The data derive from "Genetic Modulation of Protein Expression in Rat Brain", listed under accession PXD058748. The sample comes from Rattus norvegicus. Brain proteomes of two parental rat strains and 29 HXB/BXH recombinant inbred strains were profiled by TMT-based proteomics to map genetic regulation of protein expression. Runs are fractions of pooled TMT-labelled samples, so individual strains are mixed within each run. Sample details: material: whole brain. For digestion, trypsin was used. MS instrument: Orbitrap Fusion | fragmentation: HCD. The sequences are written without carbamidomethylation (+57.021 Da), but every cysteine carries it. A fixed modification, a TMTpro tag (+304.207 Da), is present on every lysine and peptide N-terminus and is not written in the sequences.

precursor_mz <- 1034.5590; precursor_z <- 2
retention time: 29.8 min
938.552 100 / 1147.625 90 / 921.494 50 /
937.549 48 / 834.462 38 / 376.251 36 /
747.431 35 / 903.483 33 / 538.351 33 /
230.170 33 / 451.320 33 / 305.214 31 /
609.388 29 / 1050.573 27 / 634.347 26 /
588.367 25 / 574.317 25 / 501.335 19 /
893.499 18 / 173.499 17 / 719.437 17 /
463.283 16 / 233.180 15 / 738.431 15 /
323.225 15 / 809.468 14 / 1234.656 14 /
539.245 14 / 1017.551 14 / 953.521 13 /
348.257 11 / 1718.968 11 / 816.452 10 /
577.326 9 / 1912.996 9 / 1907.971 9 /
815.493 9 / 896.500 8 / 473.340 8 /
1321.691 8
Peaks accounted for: {"451.320": "y1 +K", "538.351": "y2 +S", "609.388": "y3 +A", "738.431": "y4 +E", "809.468": "y5 +A", "896.500": "y6 +S", "953.521": "y7 +G", "1050.573": "y8 +P", "1147.625": "y9 +P", "574.317": "y9^2", "1234.656": "y10 +S", "1321.691": "y11 +S", "376.251": "b1 +A", "463.283": "b2 +S", "577.326": "b4 +GG", "634.347": "b5 +G", "747.431": "b6 +L", "834.462": "b7 +S", "921.494": "b8 +S", "816.452": "b7-H2O", "903.483": "b8-H2O", "348.257": "a1", "719.437": "a6", "893.499": "a8", "539.245": "int PPGSAE", "305.214": "cleaved tag"}
Proposed peptide: ASGGGLSSPPGSAEASK
ID confidence: very high
Alternatives: none
Mods: only the fixed ones | Theoretical neutral mass: 2067.1093 Da | Cleavages seen: 15 of 16 | Order taken from the database: none